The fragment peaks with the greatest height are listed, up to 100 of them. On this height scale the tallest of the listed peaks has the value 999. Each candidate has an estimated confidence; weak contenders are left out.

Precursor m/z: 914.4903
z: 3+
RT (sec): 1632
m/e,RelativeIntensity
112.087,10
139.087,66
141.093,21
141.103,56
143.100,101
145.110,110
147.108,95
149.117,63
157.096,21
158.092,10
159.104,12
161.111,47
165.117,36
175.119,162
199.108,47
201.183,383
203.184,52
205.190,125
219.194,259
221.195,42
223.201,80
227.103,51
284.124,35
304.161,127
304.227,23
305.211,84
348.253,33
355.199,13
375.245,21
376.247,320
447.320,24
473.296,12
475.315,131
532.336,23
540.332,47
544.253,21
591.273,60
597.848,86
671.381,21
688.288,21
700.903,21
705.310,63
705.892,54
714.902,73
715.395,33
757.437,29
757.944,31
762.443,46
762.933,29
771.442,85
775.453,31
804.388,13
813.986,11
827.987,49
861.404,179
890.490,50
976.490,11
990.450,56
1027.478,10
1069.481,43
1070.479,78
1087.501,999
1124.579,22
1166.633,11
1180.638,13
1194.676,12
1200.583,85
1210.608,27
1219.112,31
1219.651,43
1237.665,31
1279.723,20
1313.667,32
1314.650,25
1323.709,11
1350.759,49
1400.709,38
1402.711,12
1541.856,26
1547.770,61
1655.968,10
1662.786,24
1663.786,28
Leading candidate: (itraq8)-AVGK(itraq8)DDFSLIPEGVNGTEER, 99%
Modifications: an iTRAQ 8-plex tag on the N-terminus and an iTRAQ 8-plex tag on K4
Chemical formula: C105[13C]14H193N31[15N]2O40
Calculated monoisotopic mass: 2740.4493 Da
Error: -0.1 ppm
Order taken from the database: K4-D5, G16-E18
Annotation: y10 1087.501 | b1 376.247 | y8 861.404 | y1 175.119 | b2 475.315 | y2 304.161 | b6^2 597.848 | b9^2 771.442 | y11 1200.583 | cleaved tag 305.211 | y10-NH3 1070.479 | b8^2 714.902 | y6 705.310 | y14 1547.770 | y5 591.273 | y9 990.450 | b8-H2O^2 705.892 | internal-PE 227.103 | b10^2 827.987 | internal-PE-CO 199.108 | b5^2 540.332 | b9-H2O^2 762.443 | y10-H2O 1069.481 | b18^2 1219.651 | y13 1400.709 | internal-PEG 284.124 | a1 348.253 | y12 1313.667 | b9-NH3^2 762.933 | y15 M+1 1663.786 | b9 1541.856 | a2 447.320 | y15 1662.786 | b3 532.336 | y10^2 544.253 | b7^2 671.381 | y6-NH3 688.288 | internal-VG 157.096 | y7 804.388 | b6 1194.676 | R-NH3 immonium 112.087 | y1-NH3 158.092

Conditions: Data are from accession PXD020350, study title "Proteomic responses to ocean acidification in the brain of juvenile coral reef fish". Organism(s): Acanthochromis polyacanthus. Sample details: material: whole brain; time: juvenile, 5 weeks old; extract: protein, tryptic peptides, SCX fractionated; mixed channels: control and elevated CO2 (short-term, long-term, inter-generational) for sensitive and tolerant parental phenotypes. Enzymatic digestion was performed using trypsin. Acquisition was done on Q Exactive HF.